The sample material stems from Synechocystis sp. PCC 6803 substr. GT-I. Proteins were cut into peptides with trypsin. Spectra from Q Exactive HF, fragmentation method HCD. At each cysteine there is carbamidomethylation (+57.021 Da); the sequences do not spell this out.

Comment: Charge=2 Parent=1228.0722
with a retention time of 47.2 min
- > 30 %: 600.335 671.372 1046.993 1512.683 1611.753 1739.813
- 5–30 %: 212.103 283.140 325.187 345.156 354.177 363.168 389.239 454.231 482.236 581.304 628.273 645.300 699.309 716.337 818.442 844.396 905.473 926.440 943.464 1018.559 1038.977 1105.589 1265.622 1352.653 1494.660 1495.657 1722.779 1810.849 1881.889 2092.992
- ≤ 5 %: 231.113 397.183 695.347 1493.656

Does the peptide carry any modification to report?
Negative.

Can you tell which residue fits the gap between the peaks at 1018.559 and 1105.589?
It works out to 87.030, which fits serine (S) (residue mass 87.032).

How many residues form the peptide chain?
Residue count: 22.

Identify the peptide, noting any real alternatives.
FTNPNAAQVCSCSLSFAPNLEK, probability 0.99

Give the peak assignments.
  212.103 NP internal
  231.113 b(2)-H2O
  283.140 PNA internal
  325.187 PNL internal
  345.156 b(3)-H2O
  354.177 PNAA internal
  363.168 b(3)
  389.239 y(3)
  397.183 NPNA internal
  454.231 PNLE internal
  482.236 PNAAQ internal
  581.304 PNAAQV internal
  600.335 y(5)
  628.273 b(6)-NH3
  645.300 b(6)
  671.372 y(6)
  699.309 b(7)-NH3
  716.337 b(7)
  818.442 y(7)
  844.396 b(8)
  905.473 y(8)
  926.440 b(9)-NH3
  943.464 b(9)
  1018.559 y(9)
  1046.993 y(19)²⁺
  1105.589 y(10)
  1265.622 y(11)
  1352.653 y(12)
  1495.657 y(13)-NH3
  1512.683 y(13)
  1611.753 y(14)
  1722.779 y(15)-NH3
  1739.813 y(15)
  1810.849 y(16)
  1881.889 y(17)
  2092.992 y(19)